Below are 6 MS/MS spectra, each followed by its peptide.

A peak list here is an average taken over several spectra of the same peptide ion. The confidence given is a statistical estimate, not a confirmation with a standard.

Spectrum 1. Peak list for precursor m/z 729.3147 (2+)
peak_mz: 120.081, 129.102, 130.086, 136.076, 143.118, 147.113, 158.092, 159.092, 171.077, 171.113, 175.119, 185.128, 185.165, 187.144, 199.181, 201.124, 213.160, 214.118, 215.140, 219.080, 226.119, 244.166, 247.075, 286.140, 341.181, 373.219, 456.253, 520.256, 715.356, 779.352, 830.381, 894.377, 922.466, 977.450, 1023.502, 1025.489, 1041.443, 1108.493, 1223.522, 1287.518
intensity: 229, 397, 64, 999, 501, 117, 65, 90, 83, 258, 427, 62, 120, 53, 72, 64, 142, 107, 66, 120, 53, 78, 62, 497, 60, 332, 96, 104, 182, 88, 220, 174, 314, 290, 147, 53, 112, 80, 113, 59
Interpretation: GIDMFDC[+57.0215]VM[+15.9949]PTR
Match probability: 99%
Calculated mass: 1456.6149 Da
Share of listed intensity explained: 54%
Taxon: Escherichia coli
Peak labels: {"143.12": "a2", "286.14": "b3", "175.12": "y1", "373.22": "y3", "977.45": "y8-CH4SO", "171.11": "b2", "120.08": "immonium F", "830.38": "y7-CH4SO", "715.36": "y6-CH4SO", "894.38": "y7", "1223.52": "y10-CH4SO", "1041.44": "y8", "520.26": "y4", "456.25": "y4-CH4SO", "779.35": "y6", "1108.49": "y9-CH4SO", "158.09": "y1-NH3", "1287.52": "y10"}

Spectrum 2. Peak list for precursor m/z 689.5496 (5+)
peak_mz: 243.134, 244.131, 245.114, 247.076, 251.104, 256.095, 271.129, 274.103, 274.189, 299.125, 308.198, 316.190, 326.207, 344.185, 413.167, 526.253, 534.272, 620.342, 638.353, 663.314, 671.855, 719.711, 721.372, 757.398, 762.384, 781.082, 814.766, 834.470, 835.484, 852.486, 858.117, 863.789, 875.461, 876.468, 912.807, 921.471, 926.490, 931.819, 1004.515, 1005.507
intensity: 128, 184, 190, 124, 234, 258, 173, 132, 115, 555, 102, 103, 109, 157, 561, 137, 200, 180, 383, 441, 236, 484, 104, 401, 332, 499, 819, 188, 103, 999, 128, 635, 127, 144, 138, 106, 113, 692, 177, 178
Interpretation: GTDYTIGFFTALSTVVEAIDRLRDTSSSHQR
Match probability: 90%
Calculated mass: 3442.7117 Da
Share of listed intensity explained: 39%
Taxon: Escherichia coli
Peak labels: {"814.77": "y22³⁺", "931.82": "y25³⁺", "863.79": "y23³⁺", "781.08": "y21³⁺", "719.71": "y19³⁺", "757.40": "y20³⁺", "256.10": "b3-H2O", "671.86": "y11²⁺", "912.81": "y24³⁺", "274.10": "b3"}

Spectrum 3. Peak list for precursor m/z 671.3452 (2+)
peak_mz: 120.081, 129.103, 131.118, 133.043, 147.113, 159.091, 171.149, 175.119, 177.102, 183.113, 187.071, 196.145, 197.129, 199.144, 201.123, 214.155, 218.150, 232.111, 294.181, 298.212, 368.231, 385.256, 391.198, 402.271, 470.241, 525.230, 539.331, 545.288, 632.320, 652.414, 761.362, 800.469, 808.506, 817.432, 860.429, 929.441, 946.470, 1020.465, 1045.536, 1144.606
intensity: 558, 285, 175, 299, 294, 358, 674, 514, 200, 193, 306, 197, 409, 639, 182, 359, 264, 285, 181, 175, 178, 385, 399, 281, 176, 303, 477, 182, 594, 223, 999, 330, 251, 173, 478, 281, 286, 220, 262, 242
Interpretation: GMN[+0.9840]TEGVLPGPLR
Match probability: 90%
Calculated mass: 1340.6758 Da
Share of listed intensity explained: 15%
Taxon: Escherichia coli
Peak labels: {"175.12": "y1", "539.33": "y5", "385.26": "y3", "808.51": "y8", "652.41": "y6", "368.23": "y3-NH3"}

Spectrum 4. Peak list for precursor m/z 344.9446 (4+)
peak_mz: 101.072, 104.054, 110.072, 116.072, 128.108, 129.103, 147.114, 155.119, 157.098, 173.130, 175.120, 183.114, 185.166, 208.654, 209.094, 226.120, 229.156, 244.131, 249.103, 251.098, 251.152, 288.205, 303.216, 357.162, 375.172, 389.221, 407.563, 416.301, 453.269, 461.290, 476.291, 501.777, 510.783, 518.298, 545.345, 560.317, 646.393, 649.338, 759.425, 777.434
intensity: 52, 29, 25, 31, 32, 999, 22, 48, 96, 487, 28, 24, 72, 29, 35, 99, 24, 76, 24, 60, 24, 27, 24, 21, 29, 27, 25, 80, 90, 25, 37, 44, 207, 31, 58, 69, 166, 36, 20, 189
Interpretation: GVTVDKMTELRK
Match probability: 99%
Calculated mass: 1375.7493 Da
Share of listed intensity explained: 65%
Taxon: Escherichia coli
Peak labels: {"129.10": "a2", "510.78": "y8²⁺", "777.43": "y6", "646.39": "y5", "157.10": "b2", "453.27": "y7²⁺", "416.30": "y3", "244.13": "internal DK", "560.32": "y9²⁺", "545.35": "y4", "501.78": "y8-H2O²⁺", "375.17": "internal DKM", "208.65": "y3²⁺", "104.05": "immonium M", "389.22": "y6²⁺", "407.56": "y10³⁺", "303.22": "y2", "147.11": "y1", "759.43": "y6-H2O"}

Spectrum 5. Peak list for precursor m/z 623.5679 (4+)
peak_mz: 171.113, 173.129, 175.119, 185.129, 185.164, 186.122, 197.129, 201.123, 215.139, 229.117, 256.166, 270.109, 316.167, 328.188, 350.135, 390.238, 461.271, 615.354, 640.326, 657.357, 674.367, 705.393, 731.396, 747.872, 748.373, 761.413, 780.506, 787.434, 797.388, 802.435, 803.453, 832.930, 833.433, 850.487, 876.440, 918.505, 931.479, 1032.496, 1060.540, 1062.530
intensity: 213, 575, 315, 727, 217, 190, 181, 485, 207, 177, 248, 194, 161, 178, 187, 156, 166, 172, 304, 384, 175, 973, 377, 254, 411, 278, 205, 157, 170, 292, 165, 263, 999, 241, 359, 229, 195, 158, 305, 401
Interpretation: GIKTEQLQLDTAMWDTAQAKDK
Match probability: 90%
Calculated mass: 2490.2424 Da
Share of listed intensity explained: 20%
Taxon: Escherichia coli
Peak labels: {"1062.53": "y9", "657.36": "b6", "876.44": "y8", "640.33": "b6-NH3", "761.41": "y7", "171.11": "b2", "797.39": "y14²⁺", "461.27": "y4", "390.24": "y3"}

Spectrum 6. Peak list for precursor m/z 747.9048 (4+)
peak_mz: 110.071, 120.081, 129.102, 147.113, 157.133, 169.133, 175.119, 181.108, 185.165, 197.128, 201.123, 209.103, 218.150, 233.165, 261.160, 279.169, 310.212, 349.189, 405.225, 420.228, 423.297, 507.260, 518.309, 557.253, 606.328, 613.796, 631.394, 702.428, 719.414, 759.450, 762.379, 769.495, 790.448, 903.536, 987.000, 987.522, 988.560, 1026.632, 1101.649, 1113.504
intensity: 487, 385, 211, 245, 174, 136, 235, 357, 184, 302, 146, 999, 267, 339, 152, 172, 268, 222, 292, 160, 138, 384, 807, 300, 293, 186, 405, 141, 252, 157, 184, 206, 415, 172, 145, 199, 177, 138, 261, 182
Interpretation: HAPVIIAGTPGTFTHAGTENLLALVSAMAK
Match probability: 99%
Calculated mass: 2987.5903 Da
Share of listed intensity explained: 72%
Taxon: Escherichia coli
Peak labels: {"209.10": "b2", "518.31": "b5", "110.07": "immonium H", "790.45": "y8", "631.39": "b6", "120.08": "immonium F", "507.26": "y5", "181.11": "a2", "197.13": "internal PV", "606.33": "y6", "405.23": "b4", "310.21": "internal PVI", "218.15": "y2", "719.41": "y7", "147.11": "y1", "349.19": "y3", "129.10": "y1-H2O", "903.54": "y9", "420.23": "y4", "759.45": "b8", "201.12": "y2-NH3", "987.00": "b20²⁺", "702.43": "b7", "423.30": "internal PVII", "169.13": "internal PV-CO"}

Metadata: This one is from Escherichia coli. Spectra were acquired by HCD fragmentation.